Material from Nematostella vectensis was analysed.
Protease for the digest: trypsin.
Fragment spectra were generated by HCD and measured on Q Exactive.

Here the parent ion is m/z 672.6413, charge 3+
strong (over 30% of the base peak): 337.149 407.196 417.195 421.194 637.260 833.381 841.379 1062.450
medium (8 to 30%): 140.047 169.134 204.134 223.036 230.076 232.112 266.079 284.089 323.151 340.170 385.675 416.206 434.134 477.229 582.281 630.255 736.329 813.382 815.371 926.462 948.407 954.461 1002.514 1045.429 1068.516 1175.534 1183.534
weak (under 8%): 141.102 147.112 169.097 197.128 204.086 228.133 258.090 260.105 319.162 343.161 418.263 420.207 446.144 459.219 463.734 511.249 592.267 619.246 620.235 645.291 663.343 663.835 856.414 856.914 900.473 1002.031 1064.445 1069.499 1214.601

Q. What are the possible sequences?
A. C[Carbamidomethyl]VRPC[Carbamidomethyl]PAINDPVC[Carbamidomethyl]GTDGK
ID confidence: very strong

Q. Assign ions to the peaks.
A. y1 (147.112) | y2 (204.134) | y3 (319.162) | y4 (420.207) | y5 (477.229) | y6 (637.260) | y7 (736.329) | y8 (833.381) | y8^2 (417.195) | y9 (948.407) | y10 (1062.450) | y11 (1175.534) | b2 (260.105) | b3 (416.206) | b5^2 (337.149) | b6^2 (385.675) | b7 (841.379) | b7^2 (421.194) | b8 (954.461) | b9 (1068.516) | b10 (1183.534) | b10^2 (592.267) | y5-H2O (459.219) | y6-H2O (619.246) | y6-NH3 (620.235) | y8-H2O (815.371) | y10-NH3 (1045.429) | a2 (232.112) | a7 (813.382) | a8 (926.462) | internal PA-CO (141.102) | internal PA (169.097) | internal PV-CO (169.134) | internal PV (197.128) | internal IN (228.133) | internal ND (230.076) | internal PC[Carbamidomethyl] (258.090) | internal IND (343.161) | internal C[Carbamidomethyl]GTD (434.134) | internal PAIND (511.249) | internal PVC[Carbamidomethyl]GTD (630.255)